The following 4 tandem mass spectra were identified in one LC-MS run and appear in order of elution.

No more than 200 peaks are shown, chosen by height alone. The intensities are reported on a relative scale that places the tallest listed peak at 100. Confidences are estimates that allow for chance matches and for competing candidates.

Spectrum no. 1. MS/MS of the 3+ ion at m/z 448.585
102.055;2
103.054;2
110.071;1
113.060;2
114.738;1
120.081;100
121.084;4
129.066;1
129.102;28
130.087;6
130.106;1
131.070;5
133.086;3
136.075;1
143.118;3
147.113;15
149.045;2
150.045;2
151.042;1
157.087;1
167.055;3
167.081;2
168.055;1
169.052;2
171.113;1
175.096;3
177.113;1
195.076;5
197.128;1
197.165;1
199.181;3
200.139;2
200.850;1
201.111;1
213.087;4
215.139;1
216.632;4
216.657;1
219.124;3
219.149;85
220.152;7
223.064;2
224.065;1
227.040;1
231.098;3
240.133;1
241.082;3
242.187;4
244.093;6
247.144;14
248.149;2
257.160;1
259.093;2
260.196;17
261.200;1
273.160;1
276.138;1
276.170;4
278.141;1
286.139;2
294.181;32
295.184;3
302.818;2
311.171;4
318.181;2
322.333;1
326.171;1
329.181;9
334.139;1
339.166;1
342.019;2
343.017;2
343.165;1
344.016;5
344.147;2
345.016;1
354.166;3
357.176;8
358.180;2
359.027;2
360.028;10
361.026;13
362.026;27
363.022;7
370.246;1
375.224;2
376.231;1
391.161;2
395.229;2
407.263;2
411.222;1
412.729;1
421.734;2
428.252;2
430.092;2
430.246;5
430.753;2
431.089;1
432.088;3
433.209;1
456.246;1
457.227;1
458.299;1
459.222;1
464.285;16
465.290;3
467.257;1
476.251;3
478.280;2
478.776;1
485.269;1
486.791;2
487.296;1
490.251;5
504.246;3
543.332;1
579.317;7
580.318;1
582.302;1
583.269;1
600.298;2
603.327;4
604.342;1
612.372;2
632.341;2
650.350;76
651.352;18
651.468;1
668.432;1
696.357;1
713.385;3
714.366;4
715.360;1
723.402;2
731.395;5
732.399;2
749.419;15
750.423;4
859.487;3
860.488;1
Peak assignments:
- 102.055: a(1)
- 129.102: y(1)-18
- 130.087: y(1)-17
- 130.106: y(1)-18 M+1
- 147.113: y(1)
- 231.098: a(2)
- 241.082: b(2)-18
- 242.187: y(2)-18
- 259.093: b(2)
- 260.196: y(2)
- 261.200: y(2) M+1
- 354.166: b(3)-18
- 375.224: y(3)
- 376.231: y(3) M+1
- 421.734: y(7)-17^2+
- 430.246: y(7)^2+
- 430.753: y(7)^2+ M+1
- 478.280: y(8)-17^2+
- 486.791: y(8)^2+
- 487.296: y(8)^2+ M+1
- 490.251: y(4)
- 543.332: y(9)^2+
- 603.327: y(5)
- 713.385: y(6)-18
- 714.366: y(6)-17
- 723.402: b(6)-18
- 731.395: y(6)
- 732.399: y(6) M+1
- 859.487: y(7)
- 860.488: y(7) M+1
Top candidate: EELLKQLDDLK
Estimated confidence: 0.90
Next best: none
Modifications: none | Chemical formula: C59H102N14O21 | Bond coverage: 9 of 10 | Observed mass: 1342.733 Da

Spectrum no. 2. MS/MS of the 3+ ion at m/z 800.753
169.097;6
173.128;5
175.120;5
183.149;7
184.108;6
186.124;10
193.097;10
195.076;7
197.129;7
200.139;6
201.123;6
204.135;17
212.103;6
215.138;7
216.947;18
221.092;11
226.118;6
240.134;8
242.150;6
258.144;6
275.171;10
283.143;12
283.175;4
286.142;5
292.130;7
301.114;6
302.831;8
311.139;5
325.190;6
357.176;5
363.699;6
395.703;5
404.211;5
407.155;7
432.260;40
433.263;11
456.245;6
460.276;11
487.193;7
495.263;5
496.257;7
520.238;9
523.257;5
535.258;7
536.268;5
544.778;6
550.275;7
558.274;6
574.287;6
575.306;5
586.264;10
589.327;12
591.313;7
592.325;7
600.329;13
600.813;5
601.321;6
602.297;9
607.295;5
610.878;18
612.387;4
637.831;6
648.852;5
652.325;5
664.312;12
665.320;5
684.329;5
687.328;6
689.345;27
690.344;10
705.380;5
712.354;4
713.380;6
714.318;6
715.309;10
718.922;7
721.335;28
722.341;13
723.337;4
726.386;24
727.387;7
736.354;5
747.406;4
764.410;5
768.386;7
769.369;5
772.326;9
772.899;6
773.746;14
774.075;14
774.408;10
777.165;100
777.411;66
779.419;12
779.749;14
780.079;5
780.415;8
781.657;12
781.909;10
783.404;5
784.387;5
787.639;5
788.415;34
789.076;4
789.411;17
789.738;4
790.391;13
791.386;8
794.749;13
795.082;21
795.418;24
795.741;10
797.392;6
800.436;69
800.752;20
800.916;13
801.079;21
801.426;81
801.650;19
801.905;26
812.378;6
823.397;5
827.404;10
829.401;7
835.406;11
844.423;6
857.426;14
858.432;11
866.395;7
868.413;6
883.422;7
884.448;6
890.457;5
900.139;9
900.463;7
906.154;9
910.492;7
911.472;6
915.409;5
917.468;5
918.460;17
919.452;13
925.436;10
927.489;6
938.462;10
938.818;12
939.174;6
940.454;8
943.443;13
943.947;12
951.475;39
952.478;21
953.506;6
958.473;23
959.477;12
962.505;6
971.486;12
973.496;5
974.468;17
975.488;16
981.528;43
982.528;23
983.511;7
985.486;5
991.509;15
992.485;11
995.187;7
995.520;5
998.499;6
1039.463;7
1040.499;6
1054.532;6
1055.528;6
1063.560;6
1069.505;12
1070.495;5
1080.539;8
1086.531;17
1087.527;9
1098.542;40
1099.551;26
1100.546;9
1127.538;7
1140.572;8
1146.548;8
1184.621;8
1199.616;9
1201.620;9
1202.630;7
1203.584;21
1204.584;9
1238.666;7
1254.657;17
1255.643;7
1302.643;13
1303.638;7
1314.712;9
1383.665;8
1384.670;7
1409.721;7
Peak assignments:
- 204.135: y(2)
- 212.103: b(2)-64
- 242.150: internal LAG
- 258.144: y(3)-17
- 275.171: y(3)
- 357.176: b(6)-18^2+
- 363.699: y(7)^2+
- 496.257: b(8)^2+
- 535.258: y(10)-17^2+
- 536.268: b(9)-17^2+
- 544.778: b(9)^2+
- 589.327: y(6)
- 591.313: y(11)-18^2+
- 601.321: b(10)^2+
- 648.852: b(11)-18^2+
- 705.380: y(13)^2+
- 713.380: b(12)-17^2+
- 714.318: b(6)-17
- 726.386: y(7)
- 727.387: y(7) M+1
- 779.419: parent-64^3+
- 779.749: parent-64^3+ M+1
- 780.079: parent-64^3+ M+2
- 780.415: parent-64^3+ M+3
- 794.749: parent-18^3+
- 795.082: parent-18^3+ M+1
- 795.418: parent-18^3+ M+2
- 800.752: parent^3+
- 801.079: parent^3+ M+1
- 827.404: b(7)-17
- 844.423: b(7)
- 857.426: y(8)
- 858.432: y(8) M+1
- 940.454: y(9)-18
- 958.473: y(9)
- 959.477: y(9) M+1
- 973.496: b(8)-18
- 974.468: b(8)-17
- 991.509: b(8)
- 998.499: b(17)-17^2+
- 1054.532: b(18)-18^2+
- 1069.505: y(10)-17
- 1086.531: y(10)
- 1087.527: y(10) M+1
- 1184.621: b(10)-17
- 1199.616: y(11)
- 1201.620: b(10)
- 1202.630: b(10) M+1
- 1314.712: b(11)
Top candidate: QM[+15.9949]LGERLFPLIQTMHSNLAGK
Estimated confidence: 0.99
Next best: none
Modifications: oxidation on M2 | Chemical formula: C105H174N30O30S2 | Bond coverage: 11 of 20 | Protein match: Polyadenylate-binding protein (Pabpc4, Q6PHQ9) | Observed mass: 2399.237 Da
Probable second peptide in the scan: KGFVPNM[+15.9949]QVEGVFYVNDALEK, charge 3, m/z 800.74; its peaks: b(2) 186.124, b(4) 432.260, y(4) 460.276, y(6) 689.345, y(7) 788.415, b(7) 790.391, y(8) 951.475, y(9) 1098.542, b(11) 1203.584, b(12) 1302.643, y(12) 1383.665

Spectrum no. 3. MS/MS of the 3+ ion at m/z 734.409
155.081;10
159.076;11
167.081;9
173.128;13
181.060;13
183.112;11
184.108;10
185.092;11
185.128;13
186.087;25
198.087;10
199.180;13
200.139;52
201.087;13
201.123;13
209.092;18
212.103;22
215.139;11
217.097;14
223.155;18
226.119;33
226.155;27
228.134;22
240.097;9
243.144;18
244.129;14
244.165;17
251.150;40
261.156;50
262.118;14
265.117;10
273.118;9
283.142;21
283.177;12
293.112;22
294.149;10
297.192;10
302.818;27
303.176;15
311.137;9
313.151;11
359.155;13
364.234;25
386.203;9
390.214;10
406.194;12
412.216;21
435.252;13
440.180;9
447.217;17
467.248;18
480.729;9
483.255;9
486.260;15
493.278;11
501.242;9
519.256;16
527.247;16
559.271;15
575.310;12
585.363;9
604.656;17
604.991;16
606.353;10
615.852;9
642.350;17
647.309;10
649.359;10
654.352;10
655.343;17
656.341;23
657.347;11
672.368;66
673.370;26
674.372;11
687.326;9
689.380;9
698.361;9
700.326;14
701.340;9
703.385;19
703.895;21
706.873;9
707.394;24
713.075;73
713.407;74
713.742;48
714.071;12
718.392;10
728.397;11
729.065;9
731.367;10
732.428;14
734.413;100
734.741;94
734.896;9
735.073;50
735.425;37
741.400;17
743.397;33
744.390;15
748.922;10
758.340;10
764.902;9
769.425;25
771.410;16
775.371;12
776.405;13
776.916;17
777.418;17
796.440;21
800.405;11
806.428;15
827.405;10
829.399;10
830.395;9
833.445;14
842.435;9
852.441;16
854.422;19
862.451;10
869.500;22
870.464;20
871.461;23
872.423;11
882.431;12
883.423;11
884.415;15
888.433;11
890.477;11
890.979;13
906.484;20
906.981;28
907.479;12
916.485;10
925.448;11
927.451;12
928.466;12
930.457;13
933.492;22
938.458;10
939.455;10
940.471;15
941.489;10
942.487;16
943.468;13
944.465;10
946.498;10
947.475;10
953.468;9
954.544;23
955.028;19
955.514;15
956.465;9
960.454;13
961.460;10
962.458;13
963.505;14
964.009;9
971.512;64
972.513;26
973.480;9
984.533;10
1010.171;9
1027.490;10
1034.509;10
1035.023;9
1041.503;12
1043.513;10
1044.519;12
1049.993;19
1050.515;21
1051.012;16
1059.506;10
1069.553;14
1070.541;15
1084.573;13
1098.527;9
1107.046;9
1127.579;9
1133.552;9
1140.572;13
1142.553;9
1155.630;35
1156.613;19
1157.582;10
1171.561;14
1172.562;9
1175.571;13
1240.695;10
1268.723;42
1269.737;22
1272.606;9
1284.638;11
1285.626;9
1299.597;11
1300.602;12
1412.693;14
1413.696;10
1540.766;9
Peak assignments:
- 173.128: a(2)
- 183.112: b(2)-18
- 201.123: b(2)
- 294.149: y(2)
- 390.214: y(6)-17^2+
- 435.252: y(7)-64^2+
- 467.248: y(7)^2+
- 486.260: b(9)^2+
- 519.256: y(4)-17
- 615.852: y(10)^2+
- 649.359: y(5)
- 703.385: b(13)^2+
- 713.075: parent-64^3+
- 713.407: parent-64^3+ M+1
- 713.742: parent-64^3+ M+2
- 714.071: parent-64^3+ M+3
- 728.397: parent-18^3+
- 764.902: y(13)-17^2+
- 776.916: b(14)^2+
- 777.418: b(14)^2+ M+1
- 796.440: y(6)
- 869.500: y(7)-64
- 890.477: b(16)^2+
- 890.979: b(16)^2+ M+1
- 916.485: y(7)-17
- 933.492: y(7)
- 954.544: b(17)^2+
- 971.512: b(9)
- 972.513: b(9) M+1
- 1155.630: b(11)
- 1268.723: b(12)
Top candidate: SILRDALSDLALHFLNKM[+15.9949]K
Estimated confidence: 0.90
Next best: none
Modifications: oxidation on M18 | Chemical formula: C98H165N27O28S | Bond coverage: 8 of 18 | Protein match: T-complex protein 1 subunit delta (Cct4, P80315) | Observed mass: 2200.205 Da

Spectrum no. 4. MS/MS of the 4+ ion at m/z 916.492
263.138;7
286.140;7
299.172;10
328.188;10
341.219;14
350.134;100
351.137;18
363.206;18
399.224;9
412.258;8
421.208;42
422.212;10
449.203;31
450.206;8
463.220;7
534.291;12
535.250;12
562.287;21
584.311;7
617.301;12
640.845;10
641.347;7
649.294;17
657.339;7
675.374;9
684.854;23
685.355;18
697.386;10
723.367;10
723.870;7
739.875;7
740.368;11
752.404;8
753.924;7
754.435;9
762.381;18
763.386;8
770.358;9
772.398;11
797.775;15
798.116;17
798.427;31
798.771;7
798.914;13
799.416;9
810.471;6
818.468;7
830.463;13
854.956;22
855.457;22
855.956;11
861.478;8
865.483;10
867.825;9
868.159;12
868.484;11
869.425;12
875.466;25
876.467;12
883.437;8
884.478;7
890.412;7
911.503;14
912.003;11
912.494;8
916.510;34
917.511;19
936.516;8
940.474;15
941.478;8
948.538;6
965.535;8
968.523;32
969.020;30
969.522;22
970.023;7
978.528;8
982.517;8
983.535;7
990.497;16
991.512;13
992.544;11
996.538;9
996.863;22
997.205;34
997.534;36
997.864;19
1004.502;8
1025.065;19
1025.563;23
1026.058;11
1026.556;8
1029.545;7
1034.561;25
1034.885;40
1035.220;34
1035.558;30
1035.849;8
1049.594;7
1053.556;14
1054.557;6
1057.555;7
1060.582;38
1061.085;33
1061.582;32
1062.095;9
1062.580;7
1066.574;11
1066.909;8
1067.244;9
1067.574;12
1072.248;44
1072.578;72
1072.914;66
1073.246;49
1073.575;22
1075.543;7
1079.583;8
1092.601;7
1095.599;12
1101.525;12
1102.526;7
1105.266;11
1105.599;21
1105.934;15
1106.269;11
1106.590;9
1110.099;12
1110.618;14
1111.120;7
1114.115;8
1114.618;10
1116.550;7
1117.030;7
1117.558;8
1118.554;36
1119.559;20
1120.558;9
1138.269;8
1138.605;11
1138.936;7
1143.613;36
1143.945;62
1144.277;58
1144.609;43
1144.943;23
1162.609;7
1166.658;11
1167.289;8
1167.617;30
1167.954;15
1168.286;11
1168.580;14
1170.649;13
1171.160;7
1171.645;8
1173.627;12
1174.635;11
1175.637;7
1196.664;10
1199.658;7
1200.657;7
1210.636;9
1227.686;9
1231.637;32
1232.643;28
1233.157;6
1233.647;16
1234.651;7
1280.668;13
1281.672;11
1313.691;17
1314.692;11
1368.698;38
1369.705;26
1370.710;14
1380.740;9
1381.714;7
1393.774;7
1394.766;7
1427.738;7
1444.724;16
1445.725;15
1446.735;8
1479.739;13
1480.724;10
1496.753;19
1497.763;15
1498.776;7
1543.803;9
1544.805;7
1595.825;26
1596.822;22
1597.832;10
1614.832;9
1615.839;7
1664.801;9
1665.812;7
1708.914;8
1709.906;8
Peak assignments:
- 286.140: internal ADV
- 299.172: internal AIN
- 328.188: internal DVI
- 341.219: internal INL
- 350.134: b(3)
- 351.137: b(3) M+1
- 363.206: y(3)
- 399.224: internal ADVI
- 412.258: internal AINL
- 421.208: a(4)
- 422.212: a(4) M+1
- 449.203: b(4)
- 450.206: b(4) M+1
- 534.291: b(10)-17^2+
- 535.250: y(5)
- 562.287: b(5)
- 649.294: y(6)
- 657.339: b(12)^2+
- 675.374: b(6)
- 684.854: y(12)^2+
- 685.355: y(12)^2+ M+1
- 739.875: y(13)-18^2+
- 740.368: y(13)-17^2+
- 762.381: y(7)
- 763.386: y(7) M+1
- 772.398: b(14)^2+
- 798.427: y(14)^2+
- 798.914: b(15)-18^2+
- 799.416: b(15)-18^2+ M+1
- 854.956: y(15)^2+
- 855.457: y(15)^2+ M+1
- 855.956: y(15)^2+ M+2
- 875.466: y(8)
- 876.467: y(8) M+1
- 911.503: y(16)^2+
- 912.003: y(16)^2+ M+1
- 912.494: y(25)^3+
- 968.523: y(17)^2+
- 969.020: y(17)^2+ M+1
- 969.522: y(17)^2+ M+2
- 970.023: y(17)^2+ M+3
- 990.497: y(9)
- 996.863: y(27)^3+
- 997.205: y(27)^3+ M+1
- 997.534: y(27)^3+ M+2
- 997.864: y(27)^3+ M+3
- 1025.065: y(18)^2+
- 1025.563: y(18)^2+ M+1
- 1026.058: y(18)^2+ M+2
- 1026.556: y(18)^2+ M+3
- 1034.561: b(19)^2+
- 1060.582: y(19)^2+
- 1061.085: y(19)^2+ M+1
- 1061.582: y(19)^2+ M+2
- 1072.248: y(29)^3+
- 1072.578: y(29)^3+ M+1
- 1072.914: y(29)^3+ M+2
- 1073.246: y(29)^3+ M+3
- 1101.525: y(10)-17
- 1102.526: y(10)-17 M+1
- 1105.266: y(30)^3+
- 1105.599: y(30)^3+ M+1
- 1105.934: y(30)^3+ M+2
- 1106.269: y(30)^3+ M+3
- 1110.099: y(20)^2+
- 1118.554: y(10)
- 1119.559: y(10) M+1
- 1120.558: y(10) M+2
- 1143.613: y(31)^3+
- 1143.945: y(31)^3+ M+1
- 1144.277: y(31)^3+ M+2
- 1144.609: y(31)^3+ M+3
- 1167.289: y(32)^3+
- 1167.617: y(32)^3+ M+1
- 1167.954: y(32)^3+ M+2
- 1168.286: y(32)^3+ M+3
- 1171.645: a(11)
- 1199.658: b(11)
- 1200.657: b(11) M+1
- 1231.637: y(11)
- 1232.643: y(11) M+1
- 1233.647: y(11) M+2
- 1234.651: y(11) M+3
- 1313.691: b(12)
- 1314.692: b(12) M+1
- 1368.698: y(12)
- 1369.705: y(12) M+1
- 1370.710: y(12) M+2
- 1394.766: b(25)^2+
- 1444.724: b(13)
- 1445.725: b(13) M+1
- 1446.735: b(13) M+2
- 1479.739: y(13)-17
- 1496.753: y(13)
- 1497.763: y(13) M+1
- 1498.776: y(13) M+2
- 1543.803: b(14)
- 1544.805: b(14) M+1
- 1595.825: y(14)
- 1596.822: y(14) M+1
- 1597.832: y(14) M+2
- 1614.832: b(15)
- 1615.839: b(15) M+1
- 1708.914: y(15)
- 1709.906: y(15) M+1
Top candidate: YADVIIPRGVDNMVAINLIVQHIQDILNGDLCK
Estimated confidence: 0.99
Next best: none
Modifications: none | Chemical formula: C162H268N44O48S2 | Bond coverage: 26 of 32 | Protein match: Uridine-cytidine kinase 1 (Uck1, P52623) | Observed mass: 3661.939 Da

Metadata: The sample originates from Mus musculus. Sample conditions: strain: NRAS-mutated mouse melanoma cells; material: cultured melanoma cells; medium: HAM F-12 with 10% fetal bovine serum; extract: anti-ARAF immunoprecipitation, on-bead tryptic digest. Cleavage enzyme: trypsin. Fragment spectra were generated by HCD and measured on Q Exactive HF-X.